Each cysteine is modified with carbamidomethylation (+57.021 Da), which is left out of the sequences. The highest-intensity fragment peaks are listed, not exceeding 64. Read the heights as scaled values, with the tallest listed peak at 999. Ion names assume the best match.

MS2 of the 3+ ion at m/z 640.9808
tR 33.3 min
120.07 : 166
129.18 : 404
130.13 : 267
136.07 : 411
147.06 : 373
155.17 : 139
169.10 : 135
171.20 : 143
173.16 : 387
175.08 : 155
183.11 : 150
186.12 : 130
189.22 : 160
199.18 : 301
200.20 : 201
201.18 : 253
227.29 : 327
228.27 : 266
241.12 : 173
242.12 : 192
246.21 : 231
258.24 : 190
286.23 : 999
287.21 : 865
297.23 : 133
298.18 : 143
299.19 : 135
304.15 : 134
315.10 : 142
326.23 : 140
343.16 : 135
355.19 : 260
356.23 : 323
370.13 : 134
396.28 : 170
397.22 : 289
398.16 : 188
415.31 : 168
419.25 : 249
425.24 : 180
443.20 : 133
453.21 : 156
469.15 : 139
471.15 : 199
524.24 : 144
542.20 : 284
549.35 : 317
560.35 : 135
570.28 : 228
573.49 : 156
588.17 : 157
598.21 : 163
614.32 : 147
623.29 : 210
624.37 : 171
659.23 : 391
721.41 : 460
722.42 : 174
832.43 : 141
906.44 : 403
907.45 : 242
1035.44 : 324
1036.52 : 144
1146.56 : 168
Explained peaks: y1 147.06; y2 246.21; y4 549.35; y6 721.41; y7++ 425.24; y8 906.44; y9 1035.44; b2 201.18; b7 588.17; b8 659.23; y1-H2O 129.18; y3-NH3 419.25; y7-NH3 832.43; y10-NH3 1146.56; b2-H2O 183.11; b3-H2O 298.18; b4-H2O 355.19; b7-H2O 570.28; a2 173.16; y6 isotope 722.42; y8 isotope 907.45; y9 isotope 1036.52
Proposed sequence: VTDGSGAAVQEGQGDLW[+3.9949]VK - 0.85
Modified residues: oxidation to kynurenine on W17 | Theoretical neutral mass: 1919.9225 Da | Share of listed intensity explained: 38% | Bonds covered: 10 of 18 | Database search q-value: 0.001 | From protein: Outer-membrane lipoprotein carrier protein (lolA, P61318) | Residues: 45-63 | Organism: Escherichia coli

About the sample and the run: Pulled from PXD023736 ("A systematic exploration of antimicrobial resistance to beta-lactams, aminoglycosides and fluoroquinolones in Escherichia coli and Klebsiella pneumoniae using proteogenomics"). The sample was prepared from Escherichia coli. Sample conditions: material: cell pellet; medium: Mueller-Hinton II broth; time: overnight culture. The protein sample was treated with trypsin for digestion. Mass spectrometer Orbitrap Fusion Lumos, fragmentation HCD. Expect fragment mass errors of up to 0.5 m/z.